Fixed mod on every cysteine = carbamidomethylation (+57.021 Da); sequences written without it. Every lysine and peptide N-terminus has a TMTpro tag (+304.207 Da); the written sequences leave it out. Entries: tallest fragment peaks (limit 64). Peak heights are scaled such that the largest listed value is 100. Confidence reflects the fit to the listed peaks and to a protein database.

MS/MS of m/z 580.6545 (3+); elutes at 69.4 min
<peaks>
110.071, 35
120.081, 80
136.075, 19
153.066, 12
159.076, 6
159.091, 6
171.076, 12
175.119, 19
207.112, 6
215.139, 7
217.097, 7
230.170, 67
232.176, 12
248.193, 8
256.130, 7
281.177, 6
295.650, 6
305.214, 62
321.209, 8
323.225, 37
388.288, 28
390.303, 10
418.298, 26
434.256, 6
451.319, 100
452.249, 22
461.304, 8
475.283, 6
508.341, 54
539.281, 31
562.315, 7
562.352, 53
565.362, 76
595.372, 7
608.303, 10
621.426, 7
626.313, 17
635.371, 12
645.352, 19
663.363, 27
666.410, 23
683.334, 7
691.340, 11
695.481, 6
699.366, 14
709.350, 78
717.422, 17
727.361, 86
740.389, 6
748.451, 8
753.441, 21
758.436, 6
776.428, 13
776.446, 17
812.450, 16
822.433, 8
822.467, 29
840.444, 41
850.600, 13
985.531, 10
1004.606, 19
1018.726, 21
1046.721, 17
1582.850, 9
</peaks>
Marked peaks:
ion	m/z
y1+ +K	451.319
y2+ +G	508.341
y3+ +G	565.362
y4+ +T	666.410
y5+ +S	753.441
b1+ +M(ox)	452.249
b2+ +S	539.281
b3+ +S	626.313
b4+ +T	727.361
b5+ +I	840.444
b2-CH4SO+	475.283
b3-CH4SO+	562.315
b3-H2O+	608.303
b4-CH4SO+	663.363
b4-H2O+	709.350
b5-CH4SO+	776.446
b5-H2O+	822.433
a4+	699.366
a5+	812.450
int TG	159.076
int TI	215.139
imm. F	120.081
tag ion	305.214
Peptide call: M(ox)SSTIFSTGGK - near certain
Modifications: oxidation on M1
Formula: C63[13C]14H128N14[15N]4O24S
Error: -0.2 ppm
Share of listed intensity explained: 56%
Backbone bonds with an ion: 10 of 10
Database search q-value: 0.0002
Protein match: Serine/threonine-protein kinase PAK 2 (Pak2, Q8CIN4)
Measured neutral mass: 1738.942 Da

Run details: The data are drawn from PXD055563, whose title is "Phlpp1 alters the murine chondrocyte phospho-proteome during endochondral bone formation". The analysed material came from Mus musculus. Sample conditions: material: chondrocytes; extract: total protein (unenriched); fraction: 01. Proteolysis was carried out with trypsin. These spectra were measured on Orbitrap Fusion Lumos.